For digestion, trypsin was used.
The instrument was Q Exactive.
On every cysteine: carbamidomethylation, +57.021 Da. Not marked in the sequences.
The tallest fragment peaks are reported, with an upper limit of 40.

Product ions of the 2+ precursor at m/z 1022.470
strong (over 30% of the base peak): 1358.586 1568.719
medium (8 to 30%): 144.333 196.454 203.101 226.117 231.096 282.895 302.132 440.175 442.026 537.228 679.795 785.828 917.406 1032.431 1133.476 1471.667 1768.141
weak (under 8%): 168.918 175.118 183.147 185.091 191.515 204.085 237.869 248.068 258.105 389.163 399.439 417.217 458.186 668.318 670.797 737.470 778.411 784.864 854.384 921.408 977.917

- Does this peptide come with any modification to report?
  No, none to report.

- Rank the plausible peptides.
  TEASSPLPQTDSYSYNQR
Confidence in the match: secure, 99%

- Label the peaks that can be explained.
  175.12: y1 +R, 417.22: y3 +NQ, 917.41: y7, 1032.43: y8 +D, 1133.48: y9 +T, 1358.59: y11 +PQ, 679.80: y11++, 1471.67: y12 +L, 1568.72: y13 +P, 784.86: y13++, 231.10: b2 +TE, 302.13: b3 +A, 389.16: b4 +S, 670.80: y11-H2O++, 458.19: b5-H2O, 668.32: b7-H2O, 203.10: a2, 185.09: int. SP, 226.12: int. PQ

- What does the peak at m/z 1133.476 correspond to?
  The peak at m/z 1133.476 comes from y9, that is, the last 9 residues (TDSYSYNQR), charge 1+.